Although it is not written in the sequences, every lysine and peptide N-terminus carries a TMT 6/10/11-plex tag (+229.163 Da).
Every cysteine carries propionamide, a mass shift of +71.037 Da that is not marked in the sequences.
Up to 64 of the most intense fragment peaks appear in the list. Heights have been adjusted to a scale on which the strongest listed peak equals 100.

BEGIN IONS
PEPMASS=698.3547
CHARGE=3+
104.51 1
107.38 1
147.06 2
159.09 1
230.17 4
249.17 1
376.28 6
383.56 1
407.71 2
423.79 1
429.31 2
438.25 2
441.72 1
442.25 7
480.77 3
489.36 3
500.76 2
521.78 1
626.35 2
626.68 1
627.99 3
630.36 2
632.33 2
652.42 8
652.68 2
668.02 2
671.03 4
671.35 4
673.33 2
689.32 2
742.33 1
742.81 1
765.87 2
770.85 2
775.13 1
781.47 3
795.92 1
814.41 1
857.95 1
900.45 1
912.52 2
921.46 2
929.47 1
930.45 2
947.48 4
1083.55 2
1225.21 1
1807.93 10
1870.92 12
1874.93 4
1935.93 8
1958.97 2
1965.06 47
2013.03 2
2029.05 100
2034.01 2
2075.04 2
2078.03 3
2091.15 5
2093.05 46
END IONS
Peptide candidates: {"GM[+15.9949]LREDSM[+15.9949]MEYLK": "75%", "GM[+15.9949]LREDSMM[+15.9949]EYLK": "15%"}
The site of the modification is ambiguous.
Source protein: Radixin (Rdx, P26043)
Residues: 181-193
Species: Mus musculus
Measured neutral mass: 2092.042 Da
Marked peaks for the first candidate: tag ion 230.17, y(1) 376.28, y(2) 489.36, y(3) 652.42, y(4) 781.47, b(6)-H2O 929.47, b(6)-NH3 930.45, b(6) 947.48, parent 2093.05

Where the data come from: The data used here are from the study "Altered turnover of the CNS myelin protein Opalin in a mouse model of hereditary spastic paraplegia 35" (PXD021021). The sample originates from Mus musculus. The sample: material: brain myelin; mixed conditions: wild type and FA2H knockout at 6, 13 and 17 months. The sample was digested using trypsin. The instrument in this experiment was LTQ Orbitrap Velos. Where isotope peaks gave a fragment's charge, it was converted to its singly charged m/z.